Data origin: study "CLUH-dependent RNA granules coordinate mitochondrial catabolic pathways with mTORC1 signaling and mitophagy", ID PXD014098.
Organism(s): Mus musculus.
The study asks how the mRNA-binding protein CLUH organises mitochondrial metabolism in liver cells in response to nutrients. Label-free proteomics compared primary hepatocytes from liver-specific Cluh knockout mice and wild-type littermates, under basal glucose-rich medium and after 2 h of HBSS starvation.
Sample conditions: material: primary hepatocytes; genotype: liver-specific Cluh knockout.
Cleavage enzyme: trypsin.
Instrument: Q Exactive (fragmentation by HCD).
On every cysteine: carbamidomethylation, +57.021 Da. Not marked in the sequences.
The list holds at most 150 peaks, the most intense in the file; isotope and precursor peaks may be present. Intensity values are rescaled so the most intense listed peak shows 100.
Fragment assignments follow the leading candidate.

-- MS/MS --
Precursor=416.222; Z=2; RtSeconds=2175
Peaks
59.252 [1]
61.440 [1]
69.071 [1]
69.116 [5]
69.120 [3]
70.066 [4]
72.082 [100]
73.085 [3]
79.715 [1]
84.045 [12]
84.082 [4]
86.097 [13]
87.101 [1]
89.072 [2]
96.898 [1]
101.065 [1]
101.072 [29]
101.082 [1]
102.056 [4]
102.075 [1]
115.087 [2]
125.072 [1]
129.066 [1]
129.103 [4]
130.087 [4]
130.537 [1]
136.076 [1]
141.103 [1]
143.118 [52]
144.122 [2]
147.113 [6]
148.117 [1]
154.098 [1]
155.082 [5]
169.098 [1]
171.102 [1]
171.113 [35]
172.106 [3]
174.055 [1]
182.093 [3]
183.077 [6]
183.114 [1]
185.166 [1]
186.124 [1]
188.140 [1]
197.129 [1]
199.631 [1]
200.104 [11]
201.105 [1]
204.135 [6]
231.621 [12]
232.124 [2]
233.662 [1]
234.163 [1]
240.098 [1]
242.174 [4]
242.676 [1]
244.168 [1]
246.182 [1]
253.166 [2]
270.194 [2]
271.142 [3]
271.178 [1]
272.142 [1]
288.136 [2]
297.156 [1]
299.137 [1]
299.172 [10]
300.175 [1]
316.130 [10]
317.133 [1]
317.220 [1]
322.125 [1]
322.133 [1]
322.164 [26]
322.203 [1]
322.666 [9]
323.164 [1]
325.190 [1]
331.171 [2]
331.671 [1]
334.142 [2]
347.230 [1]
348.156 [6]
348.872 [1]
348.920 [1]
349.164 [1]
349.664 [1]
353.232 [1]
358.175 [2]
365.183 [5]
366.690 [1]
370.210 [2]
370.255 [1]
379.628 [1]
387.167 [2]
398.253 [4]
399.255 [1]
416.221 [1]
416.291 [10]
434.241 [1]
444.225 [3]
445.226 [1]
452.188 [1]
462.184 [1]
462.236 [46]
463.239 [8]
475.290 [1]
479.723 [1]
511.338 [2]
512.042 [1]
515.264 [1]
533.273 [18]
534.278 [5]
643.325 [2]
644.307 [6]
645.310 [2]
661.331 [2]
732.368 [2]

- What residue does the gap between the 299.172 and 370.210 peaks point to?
  The spacing comes out at 71.038. That corresponds to alanine (A), residue mass 71.037.

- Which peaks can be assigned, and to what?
  147.113 is y1; 365.183 is y2; 462.236 is y3; 533.273 is y4; 661.331 is y5; 331.171 is y5++; 732.368 is y6; 366.690 is y6++; 171.113 is b2; 299.172 is b3; 370.210 is b4; 129.103 is y1-H2O; 130.087 is y1-NH3; 348.156 is y2-NH3; 444.225 is y3-H2O; 515.264 is y4-H2O; 644.307 is y5-NH3; 358.175 is y6-NH3++; 143.118 is a2; 271.178 is a3; 416.221 is p++; 141.103 is internal AP-CO; 169.098 is internal AP; 200.104 is internal AQ; 271.142 is internal AQA; 288.136 is internal PW[+31.9898]-CO; 297.156 is internal QAP; 316.130 is internal PW[+31.9898]; 387.167 is internal APW[+31.9898]; 70.066 is imm(P); 72.082 is imm(V); 84.045 is imm(Q-NH3); 84.082 is imm(K-NH3); 101.072 is imm(Q); 73.085 is imm(V) isotope; 102.075 is imm(Q) isotope; 144.122 is a2 isotope; 148.117 is y1 isotope; 201.105 is internal AQ isotope; 300.175 is b3 isotope; 317.133 is internal PW[+31.9898] isotope; 331.671 is y5++ isotope; 445.226 is y3-H2O isotope; 463.239 is y3 isotope; 534.278 is y4 isotope; 645.310 is y5-NH3 isotope

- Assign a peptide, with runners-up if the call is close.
  VAQAPW[+31.9898]K, probability 0.90

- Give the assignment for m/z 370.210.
  The identity of the m/z 370.210 peak is b4: the first 4 residues (VAQA), charge 1+.

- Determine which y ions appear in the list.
  y1, y2, y3, y4, y5 and y6.

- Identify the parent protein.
  Carbamoyl-phosphate synthase [ammonia], mitochondrial (Cps1, Q8C196), residues 1101 to 1107.